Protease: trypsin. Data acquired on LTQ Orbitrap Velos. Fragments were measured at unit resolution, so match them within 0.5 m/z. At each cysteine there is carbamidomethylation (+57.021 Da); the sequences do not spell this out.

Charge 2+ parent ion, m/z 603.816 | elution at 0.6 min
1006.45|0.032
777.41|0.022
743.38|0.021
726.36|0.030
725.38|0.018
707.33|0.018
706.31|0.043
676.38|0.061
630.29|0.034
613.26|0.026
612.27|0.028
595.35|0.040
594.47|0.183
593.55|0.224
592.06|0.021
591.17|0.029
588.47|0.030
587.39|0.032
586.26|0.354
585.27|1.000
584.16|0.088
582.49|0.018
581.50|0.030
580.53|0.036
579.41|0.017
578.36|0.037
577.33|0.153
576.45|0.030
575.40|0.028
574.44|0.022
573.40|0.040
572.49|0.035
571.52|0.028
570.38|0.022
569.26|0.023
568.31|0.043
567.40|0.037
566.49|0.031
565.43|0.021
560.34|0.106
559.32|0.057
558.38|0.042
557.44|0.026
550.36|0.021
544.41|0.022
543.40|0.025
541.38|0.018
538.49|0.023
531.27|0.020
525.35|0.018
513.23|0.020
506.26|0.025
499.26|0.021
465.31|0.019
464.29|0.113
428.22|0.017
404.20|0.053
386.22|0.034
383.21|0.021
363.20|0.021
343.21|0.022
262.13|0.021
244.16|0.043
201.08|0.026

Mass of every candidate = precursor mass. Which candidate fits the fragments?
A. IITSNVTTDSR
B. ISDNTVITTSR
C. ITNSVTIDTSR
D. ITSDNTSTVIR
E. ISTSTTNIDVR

Choice B (ISDNTVITTSR). The counts of b and y ions that match are 2 for A, 11 for B, 3 for C, 3 for D and 3 for E.

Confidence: 99%
Fragment annotation:
b2+: 201.08
y2-H2O+: 244.16
y2+: 262.13
y3+: 363.20
y4+: 464.29
y4+ iso1: 465.31
b5-H2O+: 513.23
b5+: 531.27
y5-H2O+: 559.32
y5-NH3+: 560.34
y5+: 577.33
y5+ iso1: 578.36
b6-H2O+: 612.27
b6+: 630.29
y6+: 676.38
b7-H2O+: 725.38
b7-NH3+: 726.36
b7+: 743.38
y7+: 777.41
y9+: 1006.45